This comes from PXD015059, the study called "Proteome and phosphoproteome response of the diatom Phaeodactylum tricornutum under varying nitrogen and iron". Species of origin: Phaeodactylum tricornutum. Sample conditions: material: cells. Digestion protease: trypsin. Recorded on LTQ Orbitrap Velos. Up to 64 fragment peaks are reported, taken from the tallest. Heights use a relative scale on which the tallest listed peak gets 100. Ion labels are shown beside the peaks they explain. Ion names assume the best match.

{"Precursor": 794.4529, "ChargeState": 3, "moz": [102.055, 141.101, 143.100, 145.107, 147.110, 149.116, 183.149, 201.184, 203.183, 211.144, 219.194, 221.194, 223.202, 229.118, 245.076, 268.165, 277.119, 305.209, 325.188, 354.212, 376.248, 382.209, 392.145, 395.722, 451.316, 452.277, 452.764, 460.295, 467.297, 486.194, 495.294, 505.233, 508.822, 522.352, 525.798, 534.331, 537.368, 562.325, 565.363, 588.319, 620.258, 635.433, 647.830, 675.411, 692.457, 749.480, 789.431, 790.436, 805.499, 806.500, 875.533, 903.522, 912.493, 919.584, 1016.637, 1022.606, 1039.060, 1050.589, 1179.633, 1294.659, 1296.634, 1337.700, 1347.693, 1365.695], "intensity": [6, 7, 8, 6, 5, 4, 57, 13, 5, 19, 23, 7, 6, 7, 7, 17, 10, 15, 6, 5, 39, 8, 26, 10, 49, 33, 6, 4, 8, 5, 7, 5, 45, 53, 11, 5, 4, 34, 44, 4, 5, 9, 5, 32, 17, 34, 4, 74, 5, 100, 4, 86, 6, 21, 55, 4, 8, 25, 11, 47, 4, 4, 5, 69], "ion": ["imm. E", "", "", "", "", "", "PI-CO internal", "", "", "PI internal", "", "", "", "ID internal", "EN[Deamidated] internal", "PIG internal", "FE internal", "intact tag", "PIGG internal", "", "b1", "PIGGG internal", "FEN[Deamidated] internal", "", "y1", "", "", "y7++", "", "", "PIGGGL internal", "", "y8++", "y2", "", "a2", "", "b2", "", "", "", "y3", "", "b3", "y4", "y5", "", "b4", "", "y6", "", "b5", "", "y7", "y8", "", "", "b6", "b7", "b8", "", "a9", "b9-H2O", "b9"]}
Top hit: [iTRAQ8plex]-AWIDLFEN[Deamidated]APIGGGLAK[iTRAQ8plex] [99%]
Mods: an iTRAQ 8-plex tag on the N-terminus, deamidation on N8 and an iTRAQ 8-plex tag on K17 | Molecular formula: C97[13C]14H173N25[15N]2O30 | Explained intensity: 79% | Taxon: Phaeodactylum tricornutum | Observed mass: 2380.337 Da | Order not fixed by the main ion series: none